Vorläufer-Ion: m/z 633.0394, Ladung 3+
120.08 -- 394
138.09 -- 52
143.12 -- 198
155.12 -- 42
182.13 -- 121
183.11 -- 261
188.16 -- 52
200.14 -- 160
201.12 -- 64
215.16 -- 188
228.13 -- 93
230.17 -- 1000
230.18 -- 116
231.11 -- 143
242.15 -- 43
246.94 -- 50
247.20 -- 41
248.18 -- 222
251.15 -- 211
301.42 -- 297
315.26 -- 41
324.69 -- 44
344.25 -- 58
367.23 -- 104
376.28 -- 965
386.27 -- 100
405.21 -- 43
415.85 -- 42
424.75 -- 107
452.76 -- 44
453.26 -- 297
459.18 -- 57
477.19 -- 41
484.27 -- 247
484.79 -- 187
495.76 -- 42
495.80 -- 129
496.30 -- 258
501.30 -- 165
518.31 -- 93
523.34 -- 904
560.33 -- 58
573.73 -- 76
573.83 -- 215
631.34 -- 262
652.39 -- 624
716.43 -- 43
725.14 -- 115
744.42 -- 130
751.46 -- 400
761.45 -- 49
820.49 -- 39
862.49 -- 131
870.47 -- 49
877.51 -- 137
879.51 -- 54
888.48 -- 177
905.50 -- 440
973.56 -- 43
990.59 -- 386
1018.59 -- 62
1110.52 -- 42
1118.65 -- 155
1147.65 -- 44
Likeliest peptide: [+229.1629]-RDFLSGIQVEFK[+229.1629] (prob. 99%)
PTMs: a TMT 6/10/11-plex tag on the N-terminus and a TMT 6/10/11-plex tag on K12 | Error: +4.7 ppm | Share of listed intensity explained: 73% | Bond coverage: 11 of 11 | Protein: Intermembrane lipid transfer protein VPS13C (Vps13c, Q8BX70) | Protein positions: 3176-3187 | Neutral mass: 1896.096 Da | Order taken from the database: none
Fragment matches: 230.17 -> whole tag, 376.28 -> y1, 523.34 -> y2, 652.39 -> y3, 905.50 -> b6, 751.46 -> y4, 120.08 -> Imm-F, 990.59 -> a7, 453.26 -> b6++, 631.34 -> b3-NH3, 183.11 -> internal LS-H2O, 484.27 -> b2-NH3, 573.83 -> b8++, 251.15 -> b2++, 888.48 -> b6-NH3, 501.30 -> b2, 200.14 -> internal QV-CO, 1118.65 -> y8-H2O, 877.51 -> a6, 862.49 -> y5-NH3, 744.42 -> b4-NH3, 424.75 -> b5++, 386.27 -> b1, 228.13 -> internal QV, 201.12 -> internal LS, 1018.59 -> b7, 879.51 -> y5, 761.45 -> b4, 324.69 -> b3++, 242.15 -> b2-H2O++, 405.21 -> internal FLSG

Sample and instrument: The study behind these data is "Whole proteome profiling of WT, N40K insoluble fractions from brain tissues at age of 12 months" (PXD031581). The specimen is from Mus musculus. Conditions of this sample: run type: fraction series; material: hippocampus; time: 12 months of age; extract: RIPA-insoluble fraction (8 M urea, 2% SDS); tmt mix: wild type and N40K transgenic; fraction: 25. Enzymatic digestion was performed using trypsin. The instrument in this experiment was Q Exactive HF; ions were fragmented by HCD.